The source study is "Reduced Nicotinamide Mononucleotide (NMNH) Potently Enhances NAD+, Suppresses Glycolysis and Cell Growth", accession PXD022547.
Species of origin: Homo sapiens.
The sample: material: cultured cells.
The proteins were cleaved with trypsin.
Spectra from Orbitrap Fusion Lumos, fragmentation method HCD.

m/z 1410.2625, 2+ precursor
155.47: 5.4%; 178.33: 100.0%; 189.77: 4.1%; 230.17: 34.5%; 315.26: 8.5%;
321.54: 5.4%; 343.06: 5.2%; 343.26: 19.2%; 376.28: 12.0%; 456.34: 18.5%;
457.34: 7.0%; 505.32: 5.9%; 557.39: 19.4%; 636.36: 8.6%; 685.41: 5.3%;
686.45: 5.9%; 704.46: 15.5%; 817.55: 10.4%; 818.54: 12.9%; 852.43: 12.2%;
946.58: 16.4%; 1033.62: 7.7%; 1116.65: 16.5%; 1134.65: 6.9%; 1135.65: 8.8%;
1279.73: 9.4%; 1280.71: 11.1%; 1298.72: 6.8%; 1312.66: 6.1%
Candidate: [+229.1629]-ILTFLESTYIPPSYISEMEK[+229.1629]
Chance of being right: 0.99
Runners-up: none
Formula: C126[13C]8H209N23[15N]2O38S
Calculated monoisotopic mass: 2818.5120 Da
Cleavages seen: 13 of 19
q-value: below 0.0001
Organism: Homo sapiens
Measured neutral mass: 2818.510 Da
Stretches of unproven order: Y9-P11, P12-I15, S16-E17
Interpreted peaks: 230.17 tag ion; 315.26 a1; 343.26 b1; 376.28 y1; 456.34 b2; 505.32 y2; 557.39 b3; 636.36 y3; 686.45 b4-H2O; 704.46 b4; 817.55 b5; 852.43 y5; 946.58 b6; 1033.62 b7; 1116.65 b8-H2O; 1134.65 b8; 1135.65 b8 iso1; 1279.73 b9-H2O; 1312.66 y9